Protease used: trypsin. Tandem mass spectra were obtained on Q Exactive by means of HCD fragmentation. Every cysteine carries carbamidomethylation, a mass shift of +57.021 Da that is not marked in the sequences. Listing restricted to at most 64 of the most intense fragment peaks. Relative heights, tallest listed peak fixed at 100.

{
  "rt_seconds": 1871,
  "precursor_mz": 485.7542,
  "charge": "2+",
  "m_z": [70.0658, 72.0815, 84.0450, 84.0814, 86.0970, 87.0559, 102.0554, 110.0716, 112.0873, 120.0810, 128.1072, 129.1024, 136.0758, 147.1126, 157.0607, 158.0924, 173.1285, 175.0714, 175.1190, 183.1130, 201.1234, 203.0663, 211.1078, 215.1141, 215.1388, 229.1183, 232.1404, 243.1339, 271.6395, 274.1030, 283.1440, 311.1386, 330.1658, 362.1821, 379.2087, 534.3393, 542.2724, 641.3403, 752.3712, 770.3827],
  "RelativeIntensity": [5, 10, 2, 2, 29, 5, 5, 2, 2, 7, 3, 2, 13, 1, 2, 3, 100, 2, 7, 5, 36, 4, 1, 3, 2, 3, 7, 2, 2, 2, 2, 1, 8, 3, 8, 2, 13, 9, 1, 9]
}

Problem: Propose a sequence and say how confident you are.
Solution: SLEVYFGR
Confidence: fairly high, 90%
Not ruled out: SDAYFVLR (very low, 5%)
More than one peptide fits the precursor and some of the fragments.

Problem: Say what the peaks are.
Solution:
m/z 72.0815: V immonium
m/z 84.0450: E-18 immonium
m/z 86.0970: L/I immonium
m/z 102.0554: E immonium
m/z 112.0873: R-17 immonium
m/z 120.0810: F immonium
m/z 136.0758: Y immonium
m/z 158.0924: y1-17
m/z 173.1285: a2
m/z 175.1190: y1
m/z 183.1130: b2-18
m/z 201.1234: b2
m/z 211.1078: int EV-18
m/z 215.1141: y2-17
m/z 215.1388: int LE-28
m/z 229.1183: int EV
m/z 232.1404: y2
m/z 243.1339: int LE
m/z 271.6395: y4(2+)
m/z 283.1440: int YF-28
m/z 311.1386: int YF
m/z 330.1658: b3
m/z 362.1821: y3-17
m/z 379.2087: y3
m/z 542.2724: y4
m/z 641.3403: y5
m/z 752.3712: y6-18
m/z 770.3827: y6

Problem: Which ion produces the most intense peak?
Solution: m/z 173.1285 is due to a2, that is, the first 2 residues (SL), charge 1+, minus CO.

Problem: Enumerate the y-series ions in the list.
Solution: y1, y2, y3, y4, y5 and y6.